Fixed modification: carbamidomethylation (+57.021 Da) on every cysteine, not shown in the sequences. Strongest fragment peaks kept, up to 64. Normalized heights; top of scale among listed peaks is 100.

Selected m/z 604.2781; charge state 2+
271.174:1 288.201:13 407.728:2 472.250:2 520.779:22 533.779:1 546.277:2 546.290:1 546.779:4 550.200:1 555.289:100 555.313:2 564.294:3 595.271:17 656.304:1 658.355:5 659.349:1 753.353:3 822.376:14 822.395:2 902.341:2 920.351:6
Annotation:
- 288.20: y2+
- 658.36: y6+
- 407.73: y7++
- 472.25: y8++
- 520.78: y9++
- 550.20: b4+
- 920.35: b8+
- 271.17: y2-NH3+
- 822.38: b8-H3PO4+
- 902.34: b8-H2O+
- 555.29: precursor-H3PO4++
- 595.27: precursor-H2O++
Candidates, best first:
1. S(ph)PERPTGDLR [near certain, 99%]
Chemical formula: C46H79N16O20P | Precursor error: +1.8 ppm | Intensity explained: 90% | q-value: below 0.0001 | Protein's organism: Homo sapiens

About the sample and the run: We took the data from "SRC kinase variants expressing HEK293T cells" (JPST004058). Organism(s): Homo sapiens. Sample conditions: strain: HEK293T; material: cell lysate; extract: TiO2 phosphopeptide enrichment. Proteolysis was carried out with trypsin.